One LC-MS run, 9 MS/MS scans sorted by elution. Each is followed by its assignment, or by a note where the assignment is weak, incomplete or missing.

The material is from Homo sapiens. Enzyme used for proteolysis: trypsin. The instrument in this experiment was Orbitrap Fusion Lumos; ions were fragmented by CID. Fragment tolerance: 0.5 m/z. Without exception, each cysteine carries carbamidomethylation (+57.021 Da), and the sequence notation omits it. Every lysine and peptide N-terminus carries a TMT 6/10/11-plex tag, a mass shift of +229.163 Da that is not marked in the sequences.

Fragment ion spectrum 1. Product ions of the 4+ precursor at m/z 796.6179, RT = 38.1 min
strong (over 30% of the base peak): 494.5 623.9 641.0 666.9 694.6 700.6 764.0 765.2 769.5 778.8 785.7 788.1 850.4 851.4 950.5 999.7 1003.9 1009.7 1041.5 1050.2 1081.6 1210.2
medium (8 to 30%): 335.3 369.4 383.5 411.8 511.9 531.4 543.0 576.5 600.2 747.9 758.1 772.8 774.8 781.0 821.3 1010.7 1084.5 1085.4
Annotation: 335.3 y2; 850.4 y7; 1084.5 y9; 543.0 y9++; 764.0 y17+++; 788.1 y18+++; 531.4 b3; 383.5 b5++; 411.8 b6++; 511.9 b8++; 576.5 b9++; 641.0 b10++; 600.2 b12+++; 623.9 b13+++; 999.7 b14++; 666.9 b14+++; 1050.2 b15++; 700.6 b15+++; 778.8 b17+++; 821.3 b19+++; 950.5 b22+++; 851.4 y7 iso1
Putative peptide: AETPHGAEEECKAETPHGAEEECR as its M+1 isotope (99%)

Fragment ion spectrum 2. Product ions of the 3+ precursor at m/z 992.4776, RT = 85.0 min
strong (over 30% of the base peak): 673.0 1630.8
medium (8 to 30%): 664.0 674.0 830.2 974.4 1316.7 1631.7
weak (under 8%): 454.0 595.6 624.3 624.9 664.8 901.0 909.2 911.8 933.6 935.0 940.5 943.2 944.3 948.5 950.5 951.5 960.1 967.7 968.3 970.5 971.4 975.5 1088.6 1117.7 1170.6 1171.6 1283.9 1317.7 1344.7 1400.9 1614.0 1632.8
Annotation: 454.0 y5++; 1344.7 y9; 673.0 y9++; 830.2 y12++; 944.3 y14++; 1088.6 b8; 1316.7 b10; 1630.8 b13; 1400.9 b21++; 664.0 y9-H2O++; 935.0 y14-H2O++; 1317.7 b10 iso1; 1631.7 b13 iso1
Putative peptide: DGQELSNDLDAQDPPEDMKQDR as its M+1 isotope (85%)

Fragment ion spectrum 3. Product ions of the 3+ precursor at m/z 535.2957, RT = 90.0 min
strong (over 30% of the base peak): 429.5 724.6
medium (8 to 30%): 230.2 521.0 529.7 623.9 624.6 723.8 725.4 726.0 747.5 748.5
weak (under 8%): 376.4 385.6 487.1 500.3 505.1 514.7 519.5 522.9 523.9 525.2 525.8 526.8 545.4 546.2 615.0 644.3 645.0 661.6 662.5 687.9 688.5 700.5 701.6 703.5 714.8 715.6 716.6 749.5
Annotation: no assignments
Putative peptide: none found

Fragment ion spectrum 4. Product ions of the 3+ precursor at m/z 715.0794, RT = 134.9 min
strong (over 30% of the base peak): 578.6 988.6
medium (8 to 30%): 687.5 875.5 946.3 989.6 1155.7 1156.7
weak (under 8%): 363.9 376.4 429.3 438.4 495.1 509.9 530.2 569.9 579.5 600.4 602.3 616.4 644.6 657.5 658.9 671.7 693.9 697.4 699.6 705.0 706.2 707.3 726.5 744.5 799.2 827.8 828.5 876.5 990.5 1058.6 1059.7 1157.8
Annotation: 1058.6 y9; 1155.7 y10; 578.6 y10++; 657.5 b4; 744.5 b5; 875.5 b6; 988.6 b7; 705.0 b11++; 946.3 b15++; 726.5 b5-H2O; 876.5 b6 iso1; 989.6 b7 iso1; 1059.7 y9 iso1; 1156.7 y10 iso1
Putative peptide: QEAVSMIPPLLLNVRPH (90%)

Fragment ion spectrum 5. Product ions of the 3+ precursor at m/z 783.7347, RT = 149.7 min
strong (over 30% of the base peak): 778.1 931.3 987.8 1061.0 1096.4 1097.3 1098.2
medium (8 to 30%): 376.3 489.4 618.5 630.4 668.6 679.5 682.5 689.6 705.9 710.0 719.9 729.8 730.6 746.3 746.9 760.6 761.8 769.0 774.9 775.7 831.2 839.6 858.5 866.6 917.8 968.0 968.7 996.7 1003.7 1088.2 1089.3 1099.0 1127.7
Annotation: no assignments
Putative peptide: not identified

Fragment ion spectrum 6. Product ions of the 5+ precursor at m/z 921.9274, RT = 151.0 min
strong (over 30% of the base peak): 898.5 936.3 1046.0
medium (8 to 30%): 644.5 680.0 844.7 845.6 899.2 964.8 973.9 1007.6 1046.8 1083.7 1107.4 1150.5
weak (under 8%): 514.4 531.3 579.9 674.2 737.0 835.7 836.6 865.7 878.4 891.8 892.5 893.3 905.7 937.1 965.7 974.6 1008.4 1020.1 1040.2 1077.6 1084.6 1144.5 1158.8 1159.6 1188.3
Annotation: 964.8 y12++; 898.5 y19+++; 936.3 y20+++; 973.9 y21+++; 1007.6 y22+++; 1083.7 y24+++; 1107.4 y25+++; 531.3 b3; 845.6 b7; 1158.8 b10; 644.5 b11++; 680.0 b12++; 844.7 b15++; 1046.0 y23+++ or b19-H2O++; 1159.6 b10 iso1
Putative peptide: EGN(deam)ASGVSLLEALDTILPPTRPTDKPLRLPLQDVYK (85%)

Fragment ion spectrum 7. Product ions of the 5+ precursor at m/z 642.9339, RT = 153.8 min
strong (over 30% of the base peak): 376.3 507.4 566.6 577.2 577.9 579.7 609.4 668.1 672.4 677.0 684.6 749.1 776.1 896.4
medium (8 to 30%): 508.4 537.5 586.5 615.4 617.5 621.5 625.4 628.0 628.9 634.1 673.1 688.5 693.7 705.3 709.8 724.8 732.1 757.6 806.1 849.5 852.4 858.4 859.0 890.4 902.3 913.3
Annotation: 376.3 y1; 507.4 y2; 628.0 y9++; 757.6 y12++; 902.3 y24+++; 577.2 b3; 684.6 b11++; 749.1 b12++; 672.4 b4-H2O; 913.3 b16++ or y15-H2O++; 508.4 y2 iso1
Putative peptide: FEALAAHDALVELSGAMNTTACSLMK as its M+1 isotope (85%)

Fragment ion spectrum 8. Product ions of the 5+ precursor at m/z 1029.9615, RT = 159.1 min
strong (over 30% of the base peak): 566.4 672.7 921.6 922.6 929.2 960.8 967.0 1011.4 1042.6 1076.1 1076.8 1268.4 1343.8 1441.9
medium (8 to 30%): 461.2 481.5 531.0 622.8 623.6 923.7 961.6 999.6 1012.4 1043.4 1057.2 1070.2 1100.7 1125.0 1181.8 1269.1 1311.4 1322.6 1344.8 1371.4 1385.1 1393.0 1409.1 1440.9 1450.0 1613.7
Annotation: 921.6 y6; 461.2 y6++; 1181.8 y8; 960.8 y15++; 1011.4 y16++; 1125.0 y18++; 1268.4 y29+++; 481.5 b6++; 531.0 b7++; 566.4 b8++; 1343.8 b10; 672.7 b10++; 1440.9 b11; 1393.0 b20++; 1613.7 b24++; 1042.6 b7-H2O; 922.6 y6 iso1; 1344.8 b10 iso1
Putative peptide: NIPPYFVALVPQEEELDDQKIQVTPPGFQLVFLPFADDK as its M+1 isotope (55%)

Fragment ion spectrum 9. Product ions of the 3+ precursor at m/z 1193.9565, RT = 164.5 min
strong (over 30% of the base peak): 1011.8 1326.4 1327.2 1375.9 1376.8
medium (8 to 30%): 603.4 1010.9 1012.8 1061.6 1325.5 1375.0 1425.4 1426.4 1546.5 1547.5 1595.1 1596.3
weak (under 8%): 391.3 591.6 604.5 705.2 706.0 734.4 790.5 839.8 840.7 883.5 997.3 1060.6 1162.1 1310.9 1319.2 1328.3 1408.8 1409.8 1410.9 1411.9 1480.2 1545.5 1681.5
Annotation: 391.3 y3; 603.4 y5; 883.5 b6; 1595.1 b26++; 1011.8 b16-H2O++
Putative peptide: LEGLIQPDDLINQLTFIMDANQTYLVSER as its M+1 isotope (60%)